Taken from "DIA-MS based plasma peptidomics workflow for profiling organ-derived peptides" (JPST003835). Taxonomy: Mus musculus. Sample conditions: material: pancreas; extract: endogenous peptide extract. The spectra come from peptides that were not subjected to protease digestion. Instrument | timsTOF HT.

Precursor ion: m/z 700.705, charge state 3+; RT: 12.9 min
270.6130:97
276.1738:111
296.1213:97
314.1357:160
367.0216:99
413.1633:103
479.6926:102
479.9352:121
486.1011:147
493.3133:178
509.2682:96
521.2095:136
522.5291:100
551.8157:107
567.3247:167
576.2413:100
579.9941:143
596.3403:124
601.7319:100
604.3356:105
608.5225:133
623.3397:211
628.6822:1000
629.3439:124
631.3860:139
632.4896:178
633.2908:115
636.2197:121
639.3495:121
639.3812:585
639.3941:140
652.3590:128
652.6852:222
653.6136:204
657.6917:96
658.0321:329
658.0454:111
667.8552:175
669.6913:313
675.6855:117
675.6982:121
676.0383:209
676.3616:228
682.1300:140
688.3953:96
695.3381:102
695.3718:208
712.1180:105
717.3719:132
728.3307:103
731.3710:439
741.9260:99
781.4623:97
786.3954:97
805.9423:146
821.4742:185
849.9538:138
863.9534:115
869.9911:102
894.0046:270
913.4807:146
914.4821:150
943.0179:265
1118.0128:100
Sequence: [+42.0106]-SSPPEGKLETKAGHPPAVKAG (90%)
Modifications: acetylation on the N-terminus
Calculated mass: 2099.1011 Da
Cleavages seen: 8 of 20
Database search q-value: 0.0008
From protein: Death-associated protein 1 (Dap, Q91XC8)
Protein positions: 2-22
Order not fixed by the main ion series: P4-K7, L8-E9, T10-H14, P15-A17, K19-G21
Peak labels:
270.6130:97 "n/a"
276.1738:111 "n/a"
296.1213:97 "b3-H2O"
314.1357:160 "b3"
367.0216:99 "n/a"
413.1633:103 "n/a"
479.6926:102 "n/a"
479.9352:121 "n/a"
486.1011:147 "n/a"
493.3133:178 "internal PPAVK"
509.2682:96 "n/a"
521.2095:136 "n/a"
522.5291:100 "n/a"
551.8157:107 "n/a"
567.3247:167 "y12(2+)"
576.2413:100 "n/a"
579.9941:143 "n/a"
596.3403:124 "n/a"
601.7319:100 "n/a"
604.3356:105 "n/a"
608.5225:133 "n/a"
623.3397:211 "y13-NH3(2+)"
628.6822:1000 "y19(3+)"
629.3439:124 "n/a"
631.3860:139 "n/a"
632.4896:178 "n/a"
633.2908:115 "n/a"
636.2197:121 "n/a"
639.3495:121 "n/a"
639.3812:585 "y7"
639.3941:140 "n/a"
652.3590:128 "n/a"
652.6852:222 "n/a"
653.6136:204 "n/a"
657.6917:96 "y20(3+)"
658.0321:329 "n/a"
658.0454:111 "n/a"
667.8552:175 "n/a"
669.6913:313 "n/a"
675.6855:117 "n/a"
675.6982:121 "n/a"
676.0383:209 "n/a"
676.3616:228 "n/a"
682.1300:140 "n/a"
688.3953:96 "y14(2+)"
695.3381:102 "n/a"
695.3718:208 "n/a"
712.1180:105 "n/a"
717.3719:132 "n/a"
728.3307:103 "n/a"
731.3710:439 "b14(2+)"
741.9260:99 "n/a"
781.4623:97 "n/a"
786.3954:97 "n/a"
805.9423:146 "n/a"
821.4742:185 "n/a"
849.9538:138 "n/a"
863.9534:115 "b17(2+)"
869.9911:102 "n/a"
894.0046:270 "y18(2+)"
913.4807:146 "b18(2+)"
914.4821:150 "n/a"
943.0179:265 "n/a"
1118.0128:100 "n/a"